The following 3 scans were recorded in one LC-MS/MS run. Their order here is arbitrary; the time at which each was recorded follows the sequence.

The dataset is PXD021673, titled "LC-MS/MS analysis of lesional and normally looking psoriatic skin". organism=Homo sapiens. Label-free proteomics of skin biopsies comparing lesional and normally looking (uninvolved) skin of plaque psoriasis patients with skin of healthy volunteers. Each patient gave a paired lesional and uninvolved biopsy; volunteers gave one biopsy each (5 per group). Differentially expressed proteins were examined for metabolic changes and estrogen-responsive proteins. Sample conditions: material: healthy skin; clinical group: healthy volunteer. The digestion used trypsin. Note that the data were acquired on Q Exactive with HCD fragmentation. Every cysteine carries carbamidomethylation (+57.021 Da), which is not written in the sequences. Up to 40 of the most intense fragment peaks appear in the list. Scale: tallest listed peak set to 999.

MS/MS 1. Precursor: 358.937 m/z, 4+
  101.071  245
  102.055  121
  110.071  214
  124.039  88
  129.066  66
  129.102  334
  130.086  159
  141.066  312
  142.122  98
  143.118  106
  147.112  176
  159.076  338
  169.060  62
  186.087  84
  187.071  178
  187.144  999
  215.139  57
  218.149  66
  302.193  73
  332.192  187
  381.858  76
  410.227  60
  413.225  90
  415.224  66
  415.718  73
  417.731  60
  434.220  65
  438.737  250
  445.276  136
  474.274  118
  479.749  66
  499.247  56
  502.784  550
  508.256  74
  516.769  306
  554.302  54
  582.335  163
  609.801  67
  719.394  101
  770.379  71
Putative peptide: TIGEGQQHHLGGAK
Assignment confidence: almost certain
Runners-up: -
Annotated peaks: imm Q at 101.071, imm E at 102.055, imm H at 110.071, int GA at 129.066, y1-H2O at 129.102, y1-NH3 at 130.086, y1 at 147.112, int GE-CO at 159.076, int GE-H2O at 169.060, int GQ at 186.087, int GE at 187.071, a2 at 187.144, b2 at 215.139, y2 at 218.149, y4 at 332.192, y8-NH3++ at 415.718, y5 at 445.276, y9-NH3++ at 479.749, y10-NH3++ at 508.256, y10++ at 516.769, y6 at 582.335, y12++ at 609.801, y7 at 719.394
Retention time: 21.6 min

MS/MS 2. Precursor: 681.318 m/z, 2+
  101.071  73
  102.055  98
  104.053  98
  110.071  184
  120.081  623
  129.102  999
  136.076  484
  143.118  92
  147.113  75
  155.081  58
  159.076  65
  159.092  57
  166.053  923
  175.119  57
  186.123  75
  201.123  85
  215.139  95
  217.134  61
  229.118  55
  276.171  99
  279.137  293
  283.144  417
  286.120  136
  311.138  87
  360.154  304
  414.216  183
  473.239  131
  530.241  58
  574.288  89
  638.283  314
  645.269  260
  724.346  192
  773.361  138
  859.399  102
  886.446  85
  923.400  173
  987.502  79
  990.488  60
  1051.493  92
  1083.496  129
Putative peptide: YFKPGMPFDLM(+15.99)
Assignment confidence: almost certain
Runners-up: -
Annotated peaks: y1-CH4SO at 102.055, imm M at 104.053, imm F at 120.081, imm Y at 136.076, int PG at 155.081, y1 at 166.053, int DL-CO at 201.123, y2-CH4SO at 215.139, int DL at 229.118, int FK at 276.171, y2 at 279.137, a2 at 283.144, int PGM at 286.120, b2 at 311.138, int PFD at 360.154, int KPGM at 414.216, int PFDL at 473.239, int PGMPF at 530.241, y5-CH4SO at 574.288, y5 at 638.283, int PGMPFD at 645.269, b6 at 724.346, y8-CH4SO at 859.399, y8 at 923.400, y9-CH4SO at 987.502, y9 at 1051.493, b9 at 1083.496
Retention time: 64.4 min

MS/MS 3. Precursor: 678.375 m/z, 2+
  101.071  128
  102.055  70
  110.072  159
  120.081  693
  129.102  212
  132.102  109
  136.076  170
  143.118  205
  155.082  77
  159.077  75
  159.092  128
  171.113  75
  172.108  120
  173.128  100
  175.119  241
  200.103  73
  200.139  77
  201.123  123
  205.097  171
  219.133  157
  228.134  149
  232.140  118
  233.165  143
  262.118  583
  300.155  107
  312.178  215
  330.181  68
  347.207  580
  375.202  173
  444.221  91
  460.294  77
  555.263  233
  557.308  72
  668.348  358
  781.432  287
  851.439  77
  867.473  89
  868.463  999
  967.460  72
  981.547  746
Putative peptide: FGGILSLINEHR
Assignment confidence: almost certain
Runners-up: -
Annotated peaks: imm E at 102.055, imm H at 110.072, imm F at 120.081, int GI-CO at 143.118, int GI at 171.113, int LS-CO at 173.128, y1 at 175.119, int IN-CO at 200.139, int LS at 201.123, b2 at 205.097, int IN at 228.134, b3 at 262.118, y2 at 312.178, a4 at 347.207, b4 at 375.202, y4 at 555.263, b6-H2O at 557.308, y5 at 668.348, y6 at 781.432, y7-NH3 at 851.439, y7 at 868.463, y8 at 981.547
Retention time: 64.1 min